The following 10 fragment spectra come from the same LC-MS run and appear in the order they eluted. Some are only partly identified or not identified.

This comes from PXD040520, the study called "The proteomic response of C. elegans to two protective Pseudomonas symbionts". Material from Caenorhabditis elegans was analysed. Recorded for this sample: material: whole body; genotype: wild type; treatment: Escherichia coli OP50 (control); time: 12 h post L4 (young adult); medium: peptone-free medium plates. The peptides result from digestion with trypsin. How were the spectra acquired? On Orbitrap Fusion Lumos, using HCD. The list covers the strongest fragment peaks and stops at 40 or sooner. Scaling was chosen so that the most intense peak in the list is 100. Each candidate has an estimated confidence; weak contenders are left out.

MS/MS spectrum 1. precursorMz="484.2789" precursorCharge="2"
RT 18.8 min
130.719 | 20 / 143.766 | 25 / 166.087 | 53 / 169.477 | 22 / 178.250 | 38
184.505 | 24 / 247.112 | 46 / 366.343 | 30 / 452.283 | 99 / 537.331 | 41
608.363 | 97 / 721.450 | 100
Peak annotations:
* 247.112 = b2
* 452.283 = parent-CH4SO++
* 537.331 = y4
* 608.363 = y5
* 721.450 = y6
Possible identities:
1) VM[Oxidation]IAHRPK | 0.90
Calculated monoisotopic mass: 966.5433 Da
Precursor error: -0.1 ppm

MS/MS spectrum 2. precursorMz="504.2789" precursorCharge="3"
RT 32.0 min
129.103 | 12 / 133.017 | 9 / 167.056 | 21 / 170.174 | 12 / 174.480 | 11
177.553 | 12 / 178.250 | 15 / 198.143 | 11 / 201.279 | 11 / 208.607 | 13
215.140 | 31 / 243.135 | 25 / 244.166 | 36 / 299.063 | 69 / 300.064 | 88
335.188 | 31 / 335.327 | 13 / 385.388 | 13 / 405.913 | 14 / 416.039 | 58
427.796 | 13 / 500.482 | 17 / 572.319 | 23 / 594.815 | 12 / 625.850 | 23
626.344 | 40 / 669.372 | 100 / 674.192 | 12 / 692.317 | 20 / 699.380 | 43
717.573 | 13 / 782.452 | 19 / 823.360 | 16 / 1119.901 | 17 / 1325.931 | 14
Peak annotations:
* 129.103 = y1-H2O
* 215.140 = a2
* 243.135 = b2
* 244.166 = y2
* 335.188 = y6++
* 572.319 = y5
* 625.850 = y11-H2O++
* 626.344 = y11-NH3++
* 669.372 = y6
* 699.380 = y12++
* 782.452 = y7
Possible identities:
1) IEQTEKLPGDRPK | 0.99
Calculated monoisotopic mass: 1509.8151 Da
Precursor error: -0.2 ppm

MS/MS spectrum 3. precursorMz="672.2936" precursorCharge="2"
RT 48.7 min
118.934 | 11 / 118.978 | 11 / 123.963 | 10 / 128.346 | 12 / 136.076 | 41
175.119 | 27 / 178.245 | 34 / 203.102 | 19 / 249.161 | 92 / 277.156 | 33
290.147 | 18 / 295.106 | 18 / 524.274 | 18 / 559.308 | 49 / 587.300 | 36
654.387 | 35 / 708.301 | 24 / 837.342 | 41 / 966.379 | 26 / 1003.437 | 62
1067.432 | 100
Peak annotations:
* 136.076 = imm Y
* 175.119 = y1
* 249.161 = a2
* 277.156 = b2
* 290.147 = y2
* 708.301 = y6
* 837.342 = y7
* 966.379 = y8
* 1003.437 = y9-CH4SO
* 1067.432 = y9
Possible identities:
1) YLTEEEM[Oxidation]AADR | 0.99
Calculated monoisotopic mass: 1342.5711 Da
Precursor error: +1.2 ppm

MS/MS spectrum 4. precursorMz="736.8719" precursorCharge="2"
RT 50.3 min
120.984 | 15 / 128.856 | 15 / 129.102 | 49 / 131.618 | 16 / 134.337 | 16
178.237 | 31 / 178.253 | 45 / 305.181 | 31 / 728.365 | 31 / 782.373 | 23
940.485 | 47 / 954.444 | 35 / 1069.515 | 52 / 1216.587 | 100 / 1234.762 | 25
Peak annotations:
* 129.102 = y1-H2O
* 305.181 = y3
* 728.365 = parent-NH3++
* 940.485 = y9
* 954.444 = b8
* 1069.515 = y10
* 1216.587 = y11
Possible identities:
1) KQFESYGNITSAK | 0.90
Calculated monoisotopic mass: 1471.7307 Da
Precursor error: -1.0 ppm

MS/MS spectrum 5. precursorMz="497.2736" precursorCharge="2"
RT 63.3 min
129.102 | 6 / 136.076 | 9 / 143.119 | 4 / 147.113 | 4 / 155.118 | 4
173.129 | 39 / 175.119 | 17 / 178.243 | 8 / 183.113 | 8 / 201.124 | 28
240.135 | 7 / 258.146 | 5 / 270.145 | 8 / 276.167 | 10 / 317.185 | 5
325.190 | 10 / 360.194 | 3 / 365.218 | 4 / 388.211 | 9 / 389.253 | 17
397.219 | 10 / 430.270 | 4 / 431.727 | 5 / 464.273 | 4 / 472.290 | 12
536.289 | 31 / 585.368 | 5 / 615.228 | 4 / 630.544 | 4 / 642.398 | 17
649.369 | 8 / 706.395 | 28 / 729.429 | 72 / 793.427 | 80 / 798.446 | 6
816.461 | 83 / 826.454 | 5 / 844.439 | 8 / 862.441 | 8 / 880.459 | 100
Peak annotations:
* 173.129 = a2
* 175.119 = y1
* 183.113 = b2-H2O
* 201.124 = b2
* 240.135 = int(SGL-H2O)
* 258.146 = int(SGL)
* 270.145 = b3-H2O
* 276.167 = y2
* 325.190 = y5++
* 365.218 = y7-CH4SO++
* 388.211 = y7-H2O++
* 389.253 = y3
* 397.219 = y7++
* 431.727 = y8-H2O++
* 472.290 = y4-CH4SO
* 536.289 = y4
* 642.398 = y6-CH4SO
* 649.369 = y5
* 706.395 = y6
* 729.429 = y7-CH4SO
* 793.427 = y7
* 816.461 = y8-CH4SO
* 862.441 = y8-H2O
* 880.459 = y8
Possible identities:
1) ISSGLM[Oxidation]LTR | 0.99
Calculated monoisotopic mass: 992.5325 Da
Precursor error: +0.2 ppm

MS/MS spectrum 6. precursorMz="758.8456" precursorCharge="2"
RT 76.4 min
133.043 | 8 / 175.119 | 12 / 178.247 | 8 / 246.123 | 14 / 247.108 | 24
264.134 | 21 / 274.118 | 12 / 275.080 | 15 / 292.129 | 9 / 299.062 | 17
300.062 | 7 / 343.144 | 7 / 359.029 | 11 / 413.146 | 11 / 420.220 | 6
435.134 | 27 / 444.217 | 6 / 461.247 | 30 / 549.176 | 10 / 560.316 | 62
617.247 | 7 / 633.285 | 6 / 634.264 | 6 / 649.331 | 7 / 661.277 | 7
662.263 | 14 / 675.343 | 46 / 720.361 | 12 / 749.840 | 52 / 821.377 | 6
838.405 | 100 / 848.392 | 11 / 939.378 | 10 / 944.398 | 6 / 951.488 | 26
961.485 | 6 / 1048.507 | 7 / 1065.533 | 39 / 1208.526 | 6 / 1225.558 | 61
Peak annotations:
* 133.043 = imm C(cam)
* 175.119 = y1
* 264.134 = a2
* 274.118 = b2-H2O
* 275.080 = int(C[Carbamidomethyl]N)
* 292.129 = b2
* 435.134 = b3-NH3
* 444.217 = y4-NH3
* 461.247 = y4
* 549.176 = b4-NH3
* 560.316 = y5
* 661.277 = b5-H2O
* 662.263 = b5-NH3
* 675.343 = y6
* 749.840 = parent-H2O++
* 821.377 = y7-NH3
* 838.405 = y7
* 951.488 = y8
* 1048.507 = y9-NH3
* 1065.533 = y9
* 1208.526 = y10-NH3
* 1225.558 = y10
Possible identities:
1) QYC[Carbamidomethyl]NIYDVGTQR | 0.99
Calculated monoisotopic mass: 1515.6776 Da
Precursor error: -0.6 ppm

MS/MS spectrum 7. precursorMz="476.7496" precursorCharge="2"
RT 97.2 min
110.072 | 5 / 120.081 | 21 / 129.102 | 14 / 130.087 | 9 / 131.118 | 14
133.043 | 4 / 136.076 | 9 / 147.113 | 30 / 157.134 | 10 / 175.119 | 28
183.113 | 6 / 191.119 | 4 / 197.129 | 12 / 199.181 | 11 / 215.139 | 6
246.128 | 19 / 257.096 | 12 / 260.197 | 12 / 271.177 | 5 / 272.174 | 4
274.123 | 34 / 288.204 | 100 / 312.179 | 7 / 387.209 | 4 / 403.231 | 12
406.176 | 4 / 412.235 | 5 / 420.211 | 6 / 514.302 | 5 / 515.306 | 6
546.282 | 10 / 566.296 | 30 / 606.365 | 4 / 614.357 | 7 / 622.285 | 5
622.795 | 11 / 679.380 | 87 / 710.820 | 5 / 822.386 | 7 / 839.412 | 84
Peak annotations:
* 133.043 = imm C(cam)
* 136.076 = imm Y
* 175.119 = y1
* 246.128 = a2
* 271.177 = y2-NH3
* 274.123 = b2
* 288.204 = y2
* 387.209 = b3
* 403.231 = y3
* 420.211 = y6++
* 566.296 = y4
* 679.380 = y5
* 822.386 = y6-NH3
* 839.412 = y6
Possible identities:
1) IC[Carbamidomethyl]LYDLR | 0.99
Calculated monoisotopic mass: 951.4848 Da
Precursor error: -0.1 ppm

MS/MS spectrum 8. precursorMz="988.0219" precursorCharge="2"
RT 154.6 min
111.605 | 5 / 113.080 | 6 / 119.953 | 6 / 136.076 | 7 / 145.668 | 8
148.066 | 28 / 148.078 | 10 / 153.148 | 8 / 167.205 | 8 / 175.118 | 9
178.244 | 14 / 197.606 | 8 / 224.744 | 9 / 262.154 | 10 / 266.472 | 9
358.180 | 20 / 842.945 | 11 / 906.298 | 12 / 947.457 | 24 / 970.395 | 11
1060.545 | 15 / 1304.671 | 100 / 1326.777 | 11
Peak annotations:
* 175.118 = y1
* 358.180 = int(PLM[Oxidation])
* 947.457 = y7
* 1060.545 = y8
* 1304.671 = y10
Possible identities:
1) LISPLM[Oxidation]PFISEELWQR | 0.90
Calculated monoisotopic mass: 1974.0285 Da
Precursor error: +0.4 ppm

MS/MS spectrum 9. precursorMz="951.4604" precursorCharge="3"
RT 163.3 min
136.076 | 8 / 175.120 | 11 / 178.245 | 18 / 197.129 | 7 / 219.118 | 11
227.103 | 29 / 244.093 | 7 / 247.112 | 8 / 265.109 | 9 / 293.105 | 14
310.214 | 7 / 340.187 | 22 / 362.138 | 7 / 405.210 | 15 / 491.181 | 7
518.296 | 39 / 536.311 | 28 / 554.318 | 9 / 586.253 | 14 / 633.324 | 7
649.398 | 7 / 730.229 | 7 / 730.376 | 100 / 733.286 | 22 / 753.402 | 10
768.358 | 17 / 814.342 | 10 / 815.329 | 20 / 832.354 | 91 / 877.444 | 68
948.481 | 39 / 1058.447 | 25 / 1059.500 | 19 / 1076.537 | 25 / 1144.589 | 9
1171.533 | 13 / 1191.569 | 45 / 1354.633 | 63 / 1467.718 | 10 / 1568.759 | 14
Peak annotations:
* 136.076 = imm Y
* 175.120 = y1
* 197.129 = int(VP)
* 219.118 = a2
* 227.103 = int(PE)
* 244.093 = int(DQ)
* 247.112 = b2
* 340.187 = int(PEI)
* 362.138 = b3
* 405.210 = y3
* 491.181 = b4
* 518.296 = y4
* 554.318 = int(PEILT)
* 633.324 = y5
* 730.376 = y6
* 733.286 = b6
* 768.358 = b7-CH4SO
* 814.342 = b7-H2O
* 815.329 = b7-NH3
* 832.354 = b7
* 877.444 = y7
* 948.481 = y8
* 1058.447 = b9
* 1076.537 = y9
* 1171.533 = b10
* 1191.569 = y10
* 1354.633 = y11
* 1467.718 = y12
* 1568.759 = y13
Possible identities:
1) M[Oxidation]VDEQNVPEILTLYDQAFPDLTER | 0.99
Calculated monoisotopic mass: 2851.3586 Da
Precursor error: +0.3 ppm

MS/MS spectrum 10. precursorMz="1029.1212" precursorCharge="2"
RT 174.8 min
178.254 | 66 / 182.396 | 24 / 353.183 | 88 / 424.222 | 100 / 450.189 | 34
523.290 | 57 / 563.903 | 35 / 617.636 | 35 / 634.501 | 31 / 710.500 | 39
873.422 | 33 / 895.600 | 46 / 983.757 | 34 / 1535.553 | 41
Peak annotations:
* 353.183 = b3
* 424.222 = b4
* 523.290 = b5
* 895.600 = y8
Possible identities:
1) [Gln->pyro-Glu]-QIQAVLDANLLPVLINVLK | 0.60
2) none of these | 0.40